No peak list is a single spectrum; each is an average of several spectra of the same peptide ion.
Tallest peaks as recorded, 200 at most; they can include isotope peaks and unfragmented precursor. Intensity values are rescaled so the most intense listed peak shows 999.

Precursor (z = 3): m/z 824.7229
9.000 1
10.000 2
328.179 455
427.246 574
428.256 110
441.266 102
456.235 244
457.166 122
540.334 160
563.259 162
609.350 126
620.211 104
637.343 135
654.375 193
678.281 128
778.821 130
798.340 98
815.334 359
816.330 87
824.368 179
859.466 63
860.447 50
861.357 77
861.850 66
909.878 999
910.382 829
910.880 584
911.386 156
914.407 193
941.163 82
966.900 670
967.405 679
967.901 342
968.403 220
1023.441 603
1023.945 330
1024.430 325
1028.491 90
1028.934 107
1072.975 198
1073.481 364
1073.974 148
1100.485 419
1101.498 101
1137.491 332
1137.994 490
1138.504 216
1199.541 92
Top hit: VVEVINPEDDYVWVHDYHLM
P(correct): 0.99
Other contenders: none found
Modifications: none
Monoisotopic mass: 2471.1467 Da
Share of listed intensity explained: 91%
Backbone bonds with an ion: 12 of 19
Stretches of unproven order: E8-Y11, Y17-M20
Annotated peaks: {"909.878": "y14^2", "910.382": "y14^2 isotope", "967.405": "y15^2 isotope", "966.900": "y15^2", "1023.441": "y16^2", "910.880": "y14^2 2nd isotope", "427.246": "b4", "1137.994": "y18^2 isotope", "328.179": "b3", "1100.485": "y8", "1073.481": "y17^2 isotope", "815.334": "y6", "967.901": "y15^2 2nd isotope", "1137.491": "y18^2", "1023.945": "y16^2 isotope", "1024.430": "y16^2 2nd isotope", "456.235": "internal EVIN", "968.403": "y15^2 3rd isotope", "1138.504": "y18^2 2nd isotope", "1072.975": "y17^2", "914.407": "y7", "654.375": "b6", "563.259": "y4", "540.334": "b5", "911.386": "y14^2 3rd isotope", "1073.974": "y17^2 2nd isotope", "637.343": "b6-NH3", "678.281": "y5", "428.256": "b4 isotope", "620.211": "internal PEDDY", "441.266": "internal VEVI", "1101.498": "y8 isotope", "1199.541": "y9", "816.330": "y6 isotope", "861.357": "y13^2", "861.850": "y13^2 isotope"}

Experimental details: The sample was sourced from Zea mays. Peptides were fragmented with CID.